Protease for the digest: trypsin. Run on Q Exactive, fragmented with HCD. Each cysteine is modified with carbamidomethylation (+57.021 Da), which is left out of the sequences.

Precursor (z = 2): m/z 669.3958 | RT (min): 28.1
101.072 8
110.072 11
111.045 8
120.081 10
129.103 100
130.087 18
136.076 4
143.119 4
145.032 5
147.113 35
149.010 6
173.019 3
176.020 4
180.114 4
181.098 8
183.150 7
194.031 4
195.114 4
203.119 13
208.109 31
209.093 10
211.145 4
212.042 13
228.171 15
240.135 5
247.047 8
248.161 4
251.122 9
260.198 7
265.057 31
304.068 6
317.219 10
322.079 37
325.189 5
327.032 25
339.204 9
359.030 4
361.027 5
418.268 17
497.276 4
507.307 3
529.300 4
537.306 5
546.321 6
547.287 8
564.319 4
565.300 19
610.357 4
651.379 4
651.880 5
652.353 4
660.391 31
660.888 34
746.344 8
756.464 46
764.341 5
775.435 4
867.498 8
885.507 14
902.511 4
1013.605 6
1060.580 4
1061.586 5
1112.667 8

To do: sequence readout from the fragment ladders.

Converting the precursor at m/z 669.3958 (2+) to neutral mass gives 1336.777 Da.

In the y series, reading runs from the C-terminus and begins at water plus a proton (19.018):
y1 147.113: +128.095 = K
y2 260.198: +113.085 = L/I
y3 317.219: +57.021 = G
y4 418.268: +101.049 = T
y5 546.321: +128.053 = Q
y7 756.464: +210.143 = maybe L/I + P; order not shown
y8 885.507: +129.043 = E
y9 1013.605: +128.098 = K
y10 1112.667: +99.062 = V
Step from the last y ion to MH+: 225.12 = maybe P + Q; order not shown

What the steps support is <gap 225.12>VKE<gap 210.143>QTGLK; they leave the rest open. I and L are not distinguished.

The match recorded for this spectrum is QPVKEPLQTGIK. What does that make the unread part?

- QP: calculated 225.111, observed 225.12
- PL: calculated 210.137, observed 210.143
The peptide's calculated mass is 1336.771 Da.

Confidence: 99%
Peak annotations: 101.072 a1+; 129.103 y1-H2O+; 130.087 y1-NH3+; 147.113 y1+; 183.150 PL-CO internal; 208.109 b2-H2O+; 209.093 b2-NH3+; 211.145 PL internal; 228.171 VK internal; 260.198 y2+; 317.219 y3+; 325.189 b3+; 339.204 PLQ internal; 418.268 y4+; 497.276 PLQTG internal; 507.307 y9++; 529.300 y5-NH3+; 546.321 y5+; 564.319 b5-H2O+; 565.300 b5-NH3+; 610.357 PLQTGI internal; 660.391 prec-H2O++; 660.888 prec-NH3++; 756.464 y7+; 775.435 b7-NH3+; 867.498 y8-H2O+; 885.507 y8+; 902.511 b8-H2O+; 1013.605 y9+; 1060.580 b10-H2O+; 1112.667 y10+